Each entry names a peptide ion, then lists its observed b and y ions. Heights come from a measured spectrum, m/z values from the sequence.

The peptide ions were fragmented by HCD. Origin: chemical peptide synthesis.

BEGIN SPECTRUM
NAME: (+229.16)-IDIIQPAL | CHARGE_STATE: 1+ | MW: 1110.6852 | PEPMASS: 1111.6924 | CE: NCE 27
(812.508 100) b5
(684.449 40) b4
(571.365 22) b3
(458.281 19) b2
(980.598 7) b7
(343.254 5) b1
(300.192 4) y3
(909.561 3) b6
(428.250 2) y4
END SPECTRUM

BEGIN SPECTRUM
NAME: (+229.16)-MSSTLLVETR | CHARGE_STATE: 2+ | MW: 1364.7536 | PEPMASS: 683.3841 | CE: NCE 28
(276.167 100) y2
(1090.602 22) b8
(361.211 19) b1
(175.119 18) y1
(749.406 13) b5
(862.491 12) b6
(961.559 9) b7
(1005.557 9) y9
(448.243 6) b2
(636.322 5) b4
(405.209 4) y3
(535.275 3) b3
(617.362 3) y5
(918.525 3) y8
(504.278 2) y4
(730.446 2) y6
(831.493 2) y7
(1191.649 2) b9
END SPECTRUM

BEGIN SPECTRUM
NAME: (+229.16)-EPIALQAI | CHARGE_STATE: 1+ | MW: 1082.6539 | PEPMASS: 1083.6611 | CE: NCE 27
(881.529 100) b6
(753.471 99) b5
(640.387 82) b4
(359.213 69) b1
(725.456 68) y7
(952.567 68) b7
(569.350 52) b3
(456.266 7) b2
(444.282 2) y4
(515.319 2) y5
END SPECTRUM

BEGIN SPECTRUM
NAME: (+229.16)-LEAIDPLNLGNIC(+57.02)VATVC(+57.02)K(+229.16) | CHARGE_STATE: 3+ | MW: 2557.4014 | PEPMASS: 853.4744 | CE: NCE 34
(771.445 100) b5
(536.306 97) y2
(807.460 42) y5
(736.422 40) y4
(1066.559 37) y7
(376.276 36) y1
(1095.625 30) b8
(981.582 28) b7
(635.375 25) y3
(656.418 22) b4
(906.528 20) y6
(543.334 10) b3
(1379.773 9) b11
(1208.709 8) b9
(1265.730 7) b10
(472.297 6) b2
(343.254 5) b1
END SPECTRUM

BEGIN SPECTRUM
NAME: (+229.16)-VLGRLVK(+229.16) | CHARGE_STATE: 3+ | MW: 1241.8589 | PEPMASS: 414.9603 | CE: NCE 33
(376.276 100) y1
(328.226 61) b4++
(475.344 61) y2
(588.428 34) y3
(329.239 29) b1
(457.821 28) y6++
(442.323 21) b2
(434.303 16) b6++
(499.344 15) b3
(384.768 9) b5++
(401.279 5) y5++
(238.176 3) y2++
(372.768 2) y4++
END SPECTRUM